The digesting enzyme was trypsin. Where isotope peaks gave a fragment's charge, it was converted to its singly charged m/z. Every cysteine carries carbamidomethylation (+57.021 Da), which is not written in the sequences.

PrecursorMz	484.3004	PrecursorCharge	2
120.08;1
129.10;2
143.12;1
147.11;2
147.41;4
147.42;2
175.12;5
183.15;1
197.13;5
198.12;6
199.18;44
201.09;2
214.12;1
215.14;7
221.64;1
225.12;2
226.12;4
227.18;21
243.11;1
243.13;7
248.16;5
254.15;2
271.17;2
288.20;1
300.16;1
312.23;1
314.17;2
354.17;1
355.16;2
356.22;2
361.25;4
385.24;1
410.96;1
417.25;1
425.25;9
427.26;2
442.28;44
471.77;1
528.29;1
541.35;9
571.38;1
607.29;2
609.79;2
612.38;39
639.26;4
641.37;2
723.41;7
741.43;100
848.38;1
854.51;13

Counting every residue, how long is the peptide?
A total of 9 residues.

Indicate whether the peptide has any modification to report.
None.

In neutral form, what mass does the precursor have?
Multiplying (m/z − 1.00728) by 2 gives a neutral mass of 966.586 Da.

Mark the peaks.
175.12 = y(1), 288.20 = y(2), 442.28 = y(4), 221.64 = y(4)++, 541.35 = y(5), 271.17 = y(5)++, 612.38 = y(6), 741.43 = y(7), 854.51 = y(8), 227.18 = b(2), 356.22 = b(3), 427.26 = b(4), 425.25 = y(4)-NH3, 723.41 = y(7)-H2O, 199.18 = a(2), 197.13 = VP internal, 201.09 = EA internal, 215.14 = LE-CO internal, 225.12 = LE-H2O internal, 243.13 = LE internal, 254.15 = VPG internal, 300.16 = EAV internal, 314.17 = LEA internal

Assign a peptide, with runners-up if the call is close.
LLEAVPGIR
Confidence in the match: confident
Other candidates: nothing close

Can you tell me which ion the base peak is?
Assignment for m/z 741.43: y(7), i.e. the last 7 residues (EAVPGIR), charge 1+.

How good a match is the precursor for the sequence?
m/z calculated: 484.3004. Resulting error: 0.0 ppm.